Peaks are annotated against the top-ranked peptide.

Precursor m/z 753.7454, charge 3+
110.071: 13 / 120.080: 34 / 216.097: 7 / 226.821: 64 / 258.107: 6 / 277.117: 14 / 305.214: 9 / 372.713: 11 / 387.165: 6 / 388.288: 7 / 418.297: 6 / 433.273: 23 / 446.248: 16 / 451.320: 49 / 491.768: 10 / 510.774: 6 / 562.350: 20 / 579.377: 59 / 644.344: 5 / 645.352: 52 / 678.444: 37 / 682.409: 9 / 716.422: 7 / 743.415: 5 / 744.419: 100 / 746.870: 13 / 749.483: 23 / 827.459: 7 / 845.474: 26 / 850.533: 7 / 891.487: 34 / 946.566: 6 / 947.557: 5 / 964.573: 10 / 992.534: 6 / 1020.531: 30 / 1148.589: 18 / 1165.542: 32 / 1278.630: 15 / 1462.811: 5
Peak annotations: y1 +K[TMTpro] at 451.320; y2 +Q at 579.377; y3 +V at 678.444; y4 +A at 749.483; y5 +T at 850.533; y6 +N at 964.573; b2 +[TMTpro]-GA at 433.273; b4 +PD at 645.352; b5 +V at 744.419; b6 +F at 891.487; b7 +E at 1020.531; b8 +Q at 1148.589; y2-NH3 at 562.350; y6-H2O at 946.566; b9-NH3 at 1278.630; a5 at 716.422; a7 at 992.534; internal-NT at 216.097; internal-EQ at 258.107; internal-FE at 277.117; F immonium at 120.080; cleaved tag at 305.214
Assignment: [TMTpro]-GAPDVFEQFNTAVQK[TMTpro]
Confidence in the match: 0.99
Mods: a TMTpro tag on the N-terminus and a TMTpro tag on K15 | Chemical formula: C90[13C]14H161N21[15N]4O30 | Theoretical neutral mass: 2258.2192 Da | Error: -2.1 ppm | Matched intensity: 70% | Backbone bonds with an ion: 12 of 14 | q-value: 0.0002 | Precursor neutral mass: 2258.214 Da

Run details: The enzyme used for digestion was trypsin. What were the spectra measured on? Orbitrap Fusion Lumos.